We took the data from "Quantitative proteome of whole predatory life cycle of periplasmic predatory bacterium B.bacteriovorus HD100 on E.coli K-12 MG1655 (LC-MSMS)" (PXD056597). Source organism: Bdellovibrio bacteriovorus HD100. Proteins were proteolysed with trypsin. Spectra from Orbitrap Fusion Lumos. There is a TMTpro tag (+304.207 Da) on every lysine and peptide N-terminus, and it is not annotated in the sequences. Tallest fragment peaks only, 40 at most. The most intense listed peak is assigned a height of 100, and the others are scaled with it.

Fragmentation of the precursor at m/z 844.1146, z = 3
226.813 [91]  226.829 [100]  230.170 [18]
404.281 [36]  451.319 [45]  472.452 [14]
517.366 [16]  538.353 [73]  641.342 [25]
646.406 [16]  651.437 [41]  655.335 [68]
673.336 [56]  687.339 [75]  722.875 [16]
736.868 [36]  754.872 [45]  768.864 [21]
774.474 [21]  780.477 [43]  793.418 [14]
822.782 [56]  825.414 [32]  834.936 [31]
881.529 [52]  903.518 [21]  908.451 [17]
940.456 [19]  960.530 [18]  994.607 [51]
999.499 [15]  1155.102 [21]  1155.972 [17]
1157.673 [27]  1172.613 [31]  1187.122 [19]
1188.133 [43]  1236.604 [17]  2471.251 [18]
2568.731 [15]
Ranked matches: {"VLEQEGM[+15.9949]EHYLTEISK": "99%"}
Formula: C99[13C]14H182N22[15N]4O36S
Cleavages seen: 14 of 15
Order not shown by the fragments: M7-E8
Assignments:
404.281,b1+
451.319,y1+
517.366,b2+
538.353,y2+
646.406,b3+
651.437,y3+
687.339,b9++
768.864,b10++
774.474,b4+
780.477,y4+
822.782,precursor-CH4SO+++
825.414,b11++
881.529,y5+
903.518,b5+
940.456,b13++
960.530,b6+
994.607,y6+
1157.673,y7+
1172.613,b8-CH4SO+
1236.604,b8+